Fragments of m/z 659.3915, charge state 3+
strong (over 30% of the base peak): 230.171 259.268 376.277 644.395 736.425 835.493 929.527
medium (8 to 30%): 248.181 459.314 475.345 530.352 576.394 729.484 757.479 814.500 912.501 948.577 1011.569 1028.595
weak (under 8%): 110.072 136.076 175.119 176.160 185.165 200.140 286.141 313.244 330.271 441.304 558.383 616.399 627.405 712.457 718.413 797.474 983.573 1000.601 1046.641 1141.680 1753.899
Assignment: K(tmt)TANIGDVIVC(cam)TVK(tmt)
Certainty: 70%
Competing matches: (tmt)-KTANIGDVIVC(cam)TVK(tmt) (confidence 25%)
Source protein: Large ribosomal subunit protein uL14 (rplN, P12875)
Residues: 31-44
Protein's organism: Bacillus subtilis
Peaks accounted for, taking the likeliest candidate:
mz,ion
376.277,y1
475.345,y2
576.394,y3
736.425,y4
835.493,y5
948.577,y6
459.314,b2
530.352,b3
644.395,b4
757.479,b5
814.500,b6
929.527,b7
1028.595,b8
1141.680,b9
558.383,y3-H2O
718.413,y4-H2O
441.304,b2-H2O
797.474,b6-NH3
912.501,b7-NH3
1011.569,b8-NH3
330.271,a1
616.399,a4
729.484,a5
1000.601,a8
286.141,internal-IGD
230.171,cleaved tag

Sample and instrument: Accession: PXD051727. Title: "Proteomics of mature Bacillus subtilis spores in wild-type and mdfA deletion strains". Sampled organism(s): Bacillus subtilis PY79. Sample conditions: strain: PY79; material: mature spores; extract: high pH reversed-phase peptide fraction; fraction: 5. Digestion: trypsin. Source instrument: Orbitrap Fusion.